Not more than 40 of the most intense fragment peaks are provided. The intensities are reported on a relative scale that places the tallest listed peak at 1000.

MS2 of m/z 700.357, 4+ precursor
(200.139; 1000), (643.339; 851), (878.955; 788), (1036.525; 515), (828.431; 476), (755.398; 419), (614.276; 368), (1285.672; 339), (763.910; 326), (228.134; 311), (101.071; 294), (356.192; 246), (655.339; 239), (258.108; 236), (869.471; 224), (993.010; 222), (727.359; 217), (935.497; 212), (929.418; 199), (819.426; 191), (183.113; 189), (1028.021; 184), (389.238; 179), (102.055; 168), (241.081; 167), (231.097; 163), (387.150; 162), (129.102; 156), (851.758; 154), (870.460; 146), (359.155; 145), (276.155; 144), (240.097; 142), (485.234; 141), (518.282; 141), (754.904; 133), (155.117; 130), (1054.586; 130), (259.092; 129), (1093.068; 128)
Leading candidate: NLQEEISDLTEQLGSSGKTIHELEK (99%)
Elemental formula: C118H196N32O46
Theoretical neutral mass: 2797.3981 Da
Bonds covered: 17 of 24
From protein: Myosin-7 (MYH7, P12883)
Precursor neutral mass: 2797.399 Da
Order taken from the database: N1-L2, Q12-L13, G14-S16, G17-K18, T19-I20, E24-K25
Assignments: 101.071 immonium Q, 102.055 immonium E, 129.102 y1-H2O, 200.139 a2, 228.134 b2, 231.097 internal TE, 240.097 internal QE-H2O, 241.081 internal EE-H2O, 258.108 internal QE, 259.092 internal EE, 276.155 y2, 356.192 b3, 359.155 internal TEQ, 387.150 internal QEE, 389.238 y3, 485.234 b4, 518.282 y4, 614.276 b5, 643.339 y12^2, 655.339 y5, 727.359 b6, 754.904 y14-H2O^2, 755.398 y14-NH3^2, 763.910 y14^2, 819.426 y15-H2O^2, 828.431 y15^2, 869.471 y7, 878.955 y16^2, 929.418 b8, 935.497 y17^2, 993.010 y18^2, 1028.021 y19-NH3^2, 1036.525 y19^2, 1054.586 y9, 1093.068 y20^2, 1285.672 y12

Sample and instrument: Organism of origin: Homo sapiens. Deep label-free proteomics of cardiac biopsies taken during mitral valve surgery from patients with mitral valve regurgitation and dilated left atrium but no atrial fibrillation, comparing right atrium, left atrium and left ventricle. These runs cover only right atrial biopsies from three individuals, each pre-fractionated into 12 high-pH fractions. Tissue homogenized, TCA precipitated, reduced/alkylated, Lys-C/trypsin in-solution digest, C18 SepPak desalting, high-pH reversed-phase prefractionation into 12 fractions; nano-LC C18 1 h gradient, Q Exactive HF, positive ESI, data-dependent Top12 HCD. Experimental condition: material: right atrium biopsy; clinical group: mitral valve regurgitation; fraction: 2. Enzyme used for proteolysis: trypsin. Note that fragmentation was by HCD.